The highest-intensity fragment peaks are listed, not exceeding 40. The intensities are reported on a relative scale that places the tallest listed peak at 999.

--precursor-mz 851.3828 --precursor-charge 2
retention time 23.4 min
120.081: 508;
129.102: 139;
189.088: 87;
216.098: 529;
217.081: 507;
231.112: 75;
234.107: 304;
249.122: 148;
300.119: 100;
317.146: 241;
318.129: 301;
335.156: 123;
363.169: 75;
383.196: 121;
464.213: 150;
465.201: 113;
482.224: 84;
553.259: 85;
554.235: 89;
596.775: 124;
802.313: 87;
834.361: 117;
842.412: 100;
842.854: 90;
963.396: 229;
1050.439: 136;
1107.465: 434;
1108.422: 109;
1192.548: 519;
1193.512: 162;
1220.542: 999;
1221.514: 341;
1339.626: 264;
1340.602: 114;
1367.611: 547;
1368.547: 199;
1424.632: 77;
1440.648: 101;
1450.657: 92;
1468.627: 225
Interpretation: SETESRGSESGIFTNT
Conf.: very strong
Modifications: none
Monoisotopic mass: 1700.7489 Da
Precursor mass error: +1.2 ppm
Share of listed intensity explained: 77%
Cleavages seen: 9 of 15
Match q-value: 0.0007
Protein: Fibrinogen alpha chain (FGA, P02671)
Taxon: Homo sapiens
Residues the ladder does not order: S1-E2, E4-S8, N15-T16
Annotated peaks: imm. F = 120.081 | a2 = 189.088 | y2-H2O = 216.098 | b2 = 217.081 | int(FT-H2O) = 231.112 | y2 = 234.107 | int(FT) = 249.122 | b3-H2O = 300.119 | y3-H2O = 317.146 | b3 = 318.129 | y3 = 335.156 | int(FTN) = 363.169 | y4-H2O = 464.213 | y4-NH3 = 465.201 | y4 = 482.224 | b11^2 = 554.235 | b8 = 834.361 | precursor-NH3^2 = 842.854 | b9 = 963.396 | b10 = 1050.439 | b11 = 1107.465 | a12 = 1192.548 | b12 = 1220.542 | b13 = 1367.611 | b14-H2O = 1450.657 | b14 = 1468.627

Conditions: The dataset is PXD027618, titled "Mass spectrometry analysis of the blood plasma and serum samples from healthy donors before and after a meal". Organism: Homo sapiens. Experimental condition: material: blood serum; clinical group: healthy; extract: endogenous peptides (below 10 kDa ultrafiltrate, C18 desalted). Protease treatment was omitted before the peptides were measured. Data acquired on Q Exactive HF.